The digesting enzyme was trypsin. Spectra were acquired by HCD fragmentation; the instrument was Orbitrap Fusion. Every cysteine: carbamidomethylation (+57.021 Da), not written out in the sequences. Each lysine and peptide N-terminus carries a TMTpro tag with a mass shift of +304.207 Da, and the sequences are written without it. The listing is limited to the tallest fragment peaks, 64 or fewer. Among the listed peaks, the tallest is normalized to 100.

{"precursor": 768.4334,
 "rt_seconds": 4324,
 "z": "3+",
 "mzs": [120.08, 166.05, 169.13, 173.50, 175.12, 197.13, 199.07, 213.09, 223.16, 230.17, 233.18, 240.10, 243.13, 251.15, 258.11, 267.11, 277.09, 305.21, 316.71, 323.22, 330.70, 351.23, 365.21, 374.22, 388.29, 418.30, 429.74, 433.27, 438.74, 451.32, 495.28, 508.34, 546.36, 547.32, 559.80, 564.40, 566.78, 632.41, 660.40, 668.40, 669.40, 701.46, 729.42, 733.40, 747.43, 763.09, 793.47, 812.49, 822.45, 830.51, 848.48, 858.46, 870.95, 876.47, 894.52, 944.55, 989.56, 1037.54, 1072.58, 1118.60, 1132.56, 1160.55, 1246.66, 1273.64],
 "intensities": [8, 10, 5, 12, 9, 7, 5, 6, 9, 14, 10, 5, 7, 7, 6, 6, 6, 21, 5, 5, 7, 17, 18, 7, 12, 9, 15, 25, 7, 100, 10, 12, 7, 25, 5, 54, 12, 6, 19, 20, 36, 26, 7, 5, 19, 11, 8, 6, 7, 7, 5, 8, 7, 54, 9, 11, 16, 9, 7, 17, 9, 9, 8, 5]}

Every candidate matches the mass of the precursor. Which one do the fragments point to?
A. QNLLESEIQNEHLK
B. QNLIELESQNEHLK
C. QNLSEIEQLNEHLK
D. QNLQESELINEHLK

Option C, QNLSEIEQLNEHLK. b and y ions matched in the spectrum: 12 for A, 10 for B, 15 for C and 11 for D.

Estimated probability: 99%
Fragment assignments:
| m/z | ion |
|---|---|
| 451.32 | y1 |
| 564.40 | y2 |
| 701.46 | y3 |
| 351.23 | y3^2+ |
| 830.51 | y4 |
| 944.55 | y5 |
| 822.45 | y11^2+ |
| 433.27 | b1 |
| 547.32 | b2 |
| 660.40 | b3 |
| 747.43 | b4 |
| 876.47 | b5 |
| 989.56 | b6 |
| 1118.60 | b7 |
| 1246.66 | b8 |
| 812.49 | y4-18 |
| 729.42 | b4-18 |
| 858.46 | b5-18 |
| 632.41 | a3 |
| 848.48 | a5 |
| 223.16 | int(HL-28) |
| 240.10 | int(EQ-18) |
| 243.13 | int(EI) |
| 251.15 | int(HL) |
| 258.11 | int(EQ) |
| 267.11 | int(EH) |
| 305.21 | intact tag |